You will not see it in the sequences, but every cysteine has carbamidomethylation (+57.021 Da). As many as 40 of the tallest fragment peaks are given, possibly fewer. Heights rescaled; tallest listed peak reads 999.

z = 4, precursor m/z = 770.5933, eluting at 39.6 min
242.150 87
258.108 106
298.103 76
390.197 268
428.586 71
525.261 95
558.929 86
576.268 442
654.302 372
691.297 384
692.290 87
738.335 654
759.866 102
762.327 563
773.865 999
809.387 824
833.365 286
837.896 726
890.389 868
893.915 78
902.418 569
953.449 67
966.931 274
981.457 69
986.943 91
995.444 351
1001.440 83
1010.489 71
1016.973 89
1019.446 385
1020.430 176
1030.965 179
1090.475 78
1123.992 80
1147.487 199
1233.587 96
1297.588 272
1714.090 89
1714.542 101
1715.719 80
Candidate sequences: {"EGRPPRPSGDEEPAAAGEEGAEGAADGEGGEK": "99%"}
Modifications: none
Mass error: +1.4 ppm
Explained intensity: 85%
From protein: Stretchin-Mlck, isoform R (Strn-Mlck, A1ZA73)
Protein's organism: Drosophila melanogaster
Order not shown by the fragments: E1-D10, P13-A14, G27-E28, G29-K32
Identified fragments:
int(AGE) 258.108
y4 390.197
b10++ 525.261
b17+++ 558.929
y6 576.268
b12++ 654.302
y7 691.297
b14++ 738.335
y8 762.327
b15++ 773.865
b16++ 809.387
y9 833.365
b17++ 837.896
y10 890.389
b18-NH3++ 893.915
b18++ 902.418
b19++ 966.931
b20-NH3++ 986.943
b20++ 995.444
y11 1019.446
b21++ 1030.965
y12 1090.475
b23++ 1123.992
y13 1147.487

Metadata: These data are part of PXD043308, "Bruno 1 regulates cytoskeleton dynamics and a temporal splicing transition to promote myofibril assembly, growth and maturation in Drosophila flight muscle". Material from Drosophila melanogaster was analysed. Conditions of this sample: material: flight muscle. Peptides were generated by digestion with trypsin. The peptide ions were fragmented by HCD; the mass spectrometer was Q Exactive HF.